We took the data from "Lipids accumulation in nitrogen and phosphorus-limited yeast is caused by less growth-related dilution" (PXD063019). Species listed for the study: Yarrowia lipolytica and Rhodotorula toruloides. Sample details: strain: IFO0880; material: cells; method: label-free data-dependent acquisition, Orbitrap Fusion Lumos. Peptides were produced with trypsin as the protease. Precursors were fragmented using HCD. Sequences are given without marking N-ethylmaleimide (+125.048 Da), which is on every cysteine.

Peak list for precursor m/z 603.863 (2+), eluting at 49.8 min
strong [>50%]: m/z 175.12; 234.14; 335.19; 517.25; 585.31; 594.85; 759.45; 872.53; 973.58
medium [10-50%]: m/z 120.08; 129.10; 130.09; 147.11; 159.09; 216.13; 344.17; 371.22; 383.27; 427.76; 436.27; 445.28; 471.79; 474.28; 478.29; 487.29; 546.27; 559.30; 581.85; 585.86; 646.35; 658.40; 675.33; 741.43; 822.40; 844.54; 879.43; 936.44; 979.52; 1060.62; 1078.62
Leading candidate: RLIFQTITSK
How sure: 99%
Competing matches: none
Chemical formula: C55H95N15O15 | Backbone bonds with an ion: 6 of 9 | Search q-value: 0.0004 | Measured neutral mass: 1205.711 Da
Peak assignments:
m/z 147.11: y1 +K
m/z 234.14: y2 +S
m/z 335.19: y3 +T
m/z 383.27: b3 +RLI
m/z 658.40: b5 +FQ
m/z 759.45: b6 +T
m/z 872.53: b7 +I
m/z 973.58: b8 +T
m/z 487.29: b8^2
m/z 1060.62: b9 +S
m/z 129.10: y1-18
m/z 130.09: y1-17
m/z 216.13: y2-18
m/z 741.43: b6-18
m/z 371.22: b6-18^2
m/z 427.76: b7-18^2
m/z 478.29: b8-18^2
m/z 844.54: a7
m/z 594.85: precursor-18^2
m/z 120.08: imm(F)